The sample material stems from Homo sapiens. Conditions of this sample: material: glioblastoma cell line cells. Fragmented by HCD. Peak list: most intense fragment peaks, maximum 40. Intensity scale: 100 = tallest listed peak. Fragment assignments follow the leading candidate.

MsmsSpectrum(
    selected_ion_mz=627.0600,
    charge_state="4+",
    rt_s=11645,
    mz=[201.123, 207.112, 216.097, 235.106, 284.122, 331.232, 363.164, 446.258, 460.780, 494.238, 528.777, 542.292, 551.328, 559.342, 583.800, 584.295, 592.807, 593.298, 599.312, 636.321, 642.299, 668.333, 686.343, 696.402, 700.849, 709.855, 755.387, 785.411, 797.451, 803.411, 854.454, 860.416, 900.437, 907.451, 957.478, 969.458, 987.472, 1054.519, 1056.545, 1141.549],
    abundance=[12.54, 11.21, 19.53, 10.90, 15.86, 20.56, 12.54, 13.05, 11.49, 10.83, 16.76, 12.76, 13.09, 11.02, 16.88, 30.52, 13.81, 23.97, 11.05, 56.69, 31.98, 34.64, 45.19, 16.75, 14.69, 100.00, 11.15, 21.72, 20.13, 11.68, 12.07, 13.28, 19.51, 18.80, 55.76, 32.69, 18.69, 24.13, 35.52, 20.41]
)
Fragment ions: 331.232 y3 +ALK, 446.258 y4 +D, 559.342 y5 +L, 696.402 y6 +H, 797.451 y7 +T, 957.478 y8 +C[Carbamidomethyl], 1056.545 y9 +V, 528.777 y9++, 592.807 y10++ +Q, 636.321 y11++ +S, 709.855 y12++ +F, 860.416 y15++ +DSV, 542.292 b5, 599.312 b6 +G, 686.343 b7 +S, 785.411 b8 +V, 900.437 b9 +D, 987.472 b10 +S, 494.238 b10++, 583.800 y10-H2O++, 584.295 y10-NH3++, 700.849 y12-H2O++, 668.333 b7-H2O, 969.458 b10-H2O, 207.112 int(FS-CO), 216.097 int(SQ), 235.106 int(FS), 363.164 int(FSQ)
Peptide candidates:
1. KVNAEGSVDSVFSQVC[Carbamidomethyl]THLDALK as its M+1 isotope 0.90
PTMs: carbamidomethylation on C16 | Molecular formula: C107H174N30O37S | Theoretical neutral mass: 2503.2377 Da | Matched intensity: 77% | Bond coverage: 16 of 22 | Source protein: Adenylate kinase isoenzyme 1 (AK1, P00568) | Measured neutral mass: 2504.211 Da (M+1 peak) | Order not shown by the fragments: K1-E5, A21-K23